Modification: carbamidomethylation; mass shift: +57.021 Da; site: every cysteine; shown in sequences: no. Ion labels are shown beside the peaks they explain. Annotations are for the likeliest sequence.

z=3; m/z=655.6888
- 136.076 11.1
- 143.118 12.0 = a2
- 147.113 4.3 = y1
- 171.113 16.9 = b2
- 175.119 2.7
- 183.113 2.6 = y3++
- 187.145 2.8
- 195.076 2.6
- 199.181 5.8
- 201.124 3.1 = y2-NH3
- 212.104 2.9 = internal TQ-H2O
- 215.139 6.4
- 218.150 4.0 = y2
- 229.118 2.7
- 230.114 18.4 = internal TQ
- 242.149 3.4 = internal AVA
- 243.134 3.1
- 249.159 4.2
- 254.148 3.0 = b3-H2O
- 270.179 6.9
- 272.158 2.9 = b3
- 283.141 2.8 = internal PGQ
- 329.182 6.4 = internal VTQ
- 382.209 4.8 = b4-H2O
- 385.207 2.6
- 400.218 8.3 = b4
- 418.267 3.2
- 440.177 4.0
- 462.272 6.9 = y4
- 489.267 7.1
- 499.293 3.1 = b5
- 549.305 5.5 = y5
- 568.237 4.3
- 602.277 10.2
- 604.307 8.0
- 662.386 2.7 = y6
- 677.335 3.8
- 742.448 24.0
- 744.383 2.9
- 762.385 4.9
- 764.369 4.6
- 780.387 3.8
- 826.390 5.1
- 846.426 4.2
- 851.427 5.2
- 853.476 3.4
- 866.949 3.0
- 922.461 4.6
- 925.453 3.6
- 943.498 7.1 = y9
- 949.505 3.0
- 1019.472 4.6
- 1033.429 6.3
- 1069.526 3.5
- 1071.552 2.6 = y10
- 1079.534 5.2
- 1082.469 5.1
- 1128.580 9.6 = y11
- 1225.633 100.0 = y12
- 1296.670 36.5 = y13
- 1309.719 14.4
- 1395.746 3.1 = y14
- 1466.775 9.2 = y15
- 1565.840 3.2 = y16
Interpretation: AVTQVAVAPGQGSHLSPFAK
Conf.: 0.99
Competing matches: n/a
Matched intensity: 58%
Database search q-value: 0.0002
Organism: Sordaria macrospora
Neutral mass: 1964.045 Da

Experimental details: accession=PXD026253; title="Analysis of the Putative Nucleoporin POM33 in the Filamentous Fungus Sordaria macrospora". The sample is from Sordaria macrospora. Sample details: material: mycelium; medium: biomalt maize medium (BMM), liquid; time: 3 days growth; extract: anti-TagRFP-T pulldown, in-gel tryptic digest. Peptides were produced with trypsin as the protease. Instrument used: Q Exactive HF. Peaks come from MaxQuant's processed lists, in which most multiply charged fragments are given as 1+.